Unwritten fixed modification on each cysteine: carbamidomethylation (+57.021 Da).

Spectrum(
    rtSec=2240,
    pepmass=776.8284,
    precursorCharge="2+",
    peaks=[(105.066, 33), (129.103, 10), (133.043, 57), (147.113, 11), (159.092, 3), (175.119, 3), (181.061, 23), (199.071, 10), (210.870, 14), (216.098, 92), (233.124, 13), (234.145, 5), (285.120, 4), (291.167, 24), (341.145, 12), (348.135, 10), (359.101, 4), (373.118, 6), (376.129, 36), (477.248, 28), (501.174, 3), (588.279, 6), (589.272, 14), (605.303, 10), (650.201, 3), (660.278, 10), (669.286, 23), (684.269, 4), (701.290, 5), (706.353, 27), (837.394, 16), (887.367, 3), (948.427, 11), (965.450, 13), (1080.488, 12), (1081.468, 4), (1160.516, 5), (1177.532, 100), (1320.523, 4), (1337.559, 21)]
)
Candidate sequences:
#1 SQCPDQMTQWGSK (99%)
PTMs: only the fixed ones | Theoretical neutral mass: 1551.6446 Da | Precursor mass error: -1.5 ppm | Explained intensity: 84%
Labelled peaks: 129.103 y1-H2O, 133.043 immonium C(cam), 147.113 y1, 159.092 immonium W, 199.071 b2-NH3, 216.098 b2, 234.145 y2, 291.167 y3, 341.145 int(PDQ), 348.135 a3, 359.101 b3-NH3, 373.118 int(CPD), 376.129 b3, 477.248 y4, 501.174 int(QCPD), 588.279 y5-NH3, 589.272 y10²⁺, 605.303 y5, 660.278 y11-H2O²⁺, 669.286 y11²⁺, 701.290 int(PDQMTQ), 706.353 y6, 837.394 y7, 948.427 y8-NH3, 965.450 y8, 1080.488 y9, 1160.516 y10-NH3, 1177.532 y10, 1337.559 y11

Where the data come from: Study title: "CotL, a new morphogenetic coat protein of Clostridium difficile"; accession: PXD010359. The sample was obtained from Clostridioides difficile 630. The sample: strain: 630; material: spores; extract: total spore proteins, urea 8 M. Protease: trypsin. Note that the data were acquired on Q Exactive HF with HCD fragmentation.